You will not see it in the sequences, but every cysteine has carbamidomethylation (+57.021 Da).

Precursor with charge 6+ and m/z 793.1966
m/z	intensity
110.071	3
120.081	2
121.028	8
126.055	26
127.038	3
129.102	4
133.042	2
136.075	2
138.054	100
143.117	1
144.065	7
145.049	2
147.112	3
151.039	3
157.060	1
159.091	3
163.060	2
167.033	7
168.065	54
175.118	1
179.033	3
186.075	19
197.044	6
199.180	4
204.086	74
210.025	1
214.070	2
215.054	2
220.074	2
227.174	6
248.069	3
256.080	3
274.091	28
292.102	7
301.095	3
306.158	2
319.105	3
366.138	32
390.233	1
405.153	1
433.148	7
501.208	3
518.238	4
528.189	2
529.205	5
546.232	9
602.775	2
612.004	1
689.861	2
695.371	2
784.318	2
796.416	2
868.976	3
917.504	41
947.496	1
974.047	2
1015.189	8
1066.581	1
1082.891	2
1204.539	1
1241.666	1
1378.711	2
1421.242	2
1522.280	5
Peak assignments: [(147.11, "y1 +K"), (390.23, "y4 +SGV"), (695.37, "y7 +SFA"), (796.42, "y8 +T"), (227.17, "b2 +LL"), (1241.67, "b11"), (1378.71, "b12 +H"), (689.86, "b12^2+"), (129.10, "y1-18"), (199.18, "a2"), (138.05, "HexNAc fragment oxonium"), (144.07, "HexNAc fragment oxonium"), (168.07, "HexNAc-2H2O oxonium"), (186.08, "HexNAc-H2O oxonium"), (204.09, "HexNAc oxonium"), (274.09, "NeuAc-H2O oxonium"), (292.10, "NeuAc oxonium"), (366.14, "HexHexNAc oxonium"), (528.19, "Hex2HexNAc oxonium"), (947.50, "Y0^3+"), (1015.19, "Y1^3+"), (1082.89, "Y2^3+"), (1522.28, "Y1^2+"), (110.07, "H immonium"), (120.08, "F immonium"), (159.09, "W immonium")]
ID: LLLSQLDSHPHHPAVVN[+1913.6770]WTSFASGVK (90%)
PTMs: an N-glycan of composition HexNAc4Hex5NeuAc1 on N17
Chemical formula: C203H317N41O89
Monoisotopic mass: 4753.1540 Da
Mass error: -3.8 ppm
Matched intensity: 68%
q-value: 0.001
Protein: Pantetheinase (VNN1, F6Z129)
Observed mass: 4753.136 Da
Order not shown by the fragments: L3-H11, P13-W18, S20-A22, S23-V25

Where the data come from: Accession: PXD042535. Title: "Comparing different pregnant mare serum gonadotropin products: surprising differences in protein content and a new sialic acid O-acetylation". Sample organism: Equus caballus. Recorded for this sample: material: pregnant mare serum gonadotropin product; product: company A. Digestion protease: trypsin. Instrument of acquisition: Q Exactive.